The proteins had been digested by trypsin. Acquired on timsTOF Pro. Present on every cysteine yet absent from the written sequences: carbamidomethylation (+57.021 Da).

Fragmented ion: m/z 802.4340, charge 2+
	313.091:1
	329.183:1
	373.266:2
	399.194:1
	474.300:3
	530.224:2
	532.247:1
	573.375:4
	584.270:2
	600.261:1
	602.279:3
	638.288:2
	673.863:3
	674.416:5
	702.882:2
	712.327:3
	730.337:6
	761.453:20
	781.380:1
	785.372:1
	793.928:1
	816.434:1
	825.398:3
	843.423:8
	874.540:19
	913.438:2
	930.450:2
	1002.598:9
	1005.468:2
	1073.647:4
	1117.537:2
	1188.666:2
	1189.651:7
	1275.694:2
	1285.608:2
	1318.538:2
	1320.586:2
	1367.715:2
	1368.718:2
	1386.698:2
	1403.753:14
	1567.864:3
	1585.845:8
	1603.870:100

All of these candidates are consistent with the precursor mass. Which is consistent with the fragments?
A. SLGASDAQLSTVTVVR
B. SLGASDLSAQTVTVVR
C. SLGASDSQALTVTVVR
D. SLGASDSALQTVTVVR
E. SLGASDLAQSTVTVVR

Answer: A, SLGASDAQLSTVTVVR. Series b and y, matched ions: 16 for A, 10 for B, 10 for C, 10 for D and 12 for E.

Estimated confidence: 99%
Peak identities: 329.183 [b4]; 474.300 [y4]; 573.375 [y5]; 584.270 [b7-18]; 602.279 [b7]; 673.863 [y13^2+]; 674.416 [y6]; 712.327 [b8-18]; 730.337 [b8]; 761.453 [y7]; 793.928 [precursor-17^2+]; 843.423 [b9]; 874.540 [y8]; 913.438 [b10-17]; 930.450 [b10]; 1002.598 [y9]; 1073.647 [y10]; 1188.666 [y11]; 1275.694 [y12]; 1403.753 [y14]; 1603.870 [precursor]